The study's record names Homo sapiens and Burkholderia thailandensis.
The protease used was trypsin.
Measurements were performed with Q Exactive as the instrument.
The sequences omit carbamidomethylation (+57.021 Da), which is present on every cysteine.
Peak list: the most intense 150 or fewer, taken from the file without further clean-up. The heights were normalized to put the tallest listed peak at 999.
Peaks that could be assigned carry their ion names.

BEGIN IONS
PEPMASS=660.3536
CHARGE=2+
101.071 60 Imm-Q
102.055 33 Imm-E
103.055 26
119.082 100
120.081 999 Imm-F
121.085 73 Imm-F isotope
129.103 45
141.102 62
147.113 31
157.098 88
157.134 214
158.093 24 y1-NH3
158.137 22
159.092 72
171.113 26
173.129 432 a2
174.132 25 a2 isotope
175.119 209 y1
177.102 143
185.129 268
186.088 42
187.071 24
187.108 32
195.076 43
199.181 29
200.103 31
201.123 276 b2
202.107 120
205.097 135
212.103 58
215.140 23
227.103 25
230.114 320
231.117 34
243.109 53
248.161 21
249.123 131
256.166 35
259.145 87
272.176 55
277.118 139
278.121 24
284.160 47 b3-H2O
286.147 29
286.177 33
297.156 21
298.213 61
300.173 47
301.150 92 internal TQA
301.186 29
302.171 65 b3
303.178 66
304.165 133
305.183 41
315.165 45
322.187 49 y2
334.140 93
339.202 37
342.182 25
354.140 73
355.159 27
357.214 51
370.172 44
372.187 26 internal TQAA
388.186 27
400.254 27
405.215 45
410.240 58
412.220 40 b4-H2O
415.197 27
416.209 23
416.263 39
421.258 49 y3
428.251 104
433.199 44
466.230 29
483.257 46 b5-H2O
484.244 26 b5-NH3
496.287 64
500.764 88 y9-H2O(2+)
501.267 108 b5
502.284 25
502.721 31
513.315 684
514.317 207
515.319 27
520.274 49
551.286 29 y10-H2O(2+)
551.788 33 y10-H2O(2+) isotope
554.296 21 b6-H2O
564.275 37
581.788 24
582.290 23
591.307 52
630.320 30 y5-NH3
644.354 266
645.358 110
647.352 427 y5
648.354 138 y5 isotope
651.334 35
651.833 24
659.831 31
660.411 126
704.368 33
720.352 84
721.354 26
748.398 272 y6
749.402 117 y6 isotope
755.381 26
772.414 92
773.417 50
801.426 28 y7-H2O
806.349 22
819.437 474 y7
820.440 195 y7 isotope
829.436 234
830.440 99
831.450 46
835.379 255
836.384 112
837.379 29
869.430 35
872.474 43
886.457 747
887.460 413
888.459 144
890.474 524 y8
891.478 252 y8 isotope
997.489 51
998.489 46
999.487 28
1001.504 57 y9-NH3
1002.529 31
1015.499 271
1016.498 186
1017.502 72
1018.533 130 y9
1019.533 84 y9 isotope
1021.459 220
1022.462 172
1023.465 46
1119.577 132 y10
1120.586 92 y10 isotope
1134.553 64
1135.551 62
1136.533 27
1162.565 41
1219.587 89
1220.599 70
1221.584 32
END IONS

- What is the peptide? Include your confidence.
  1. SITQAATPEVFR, probability 99%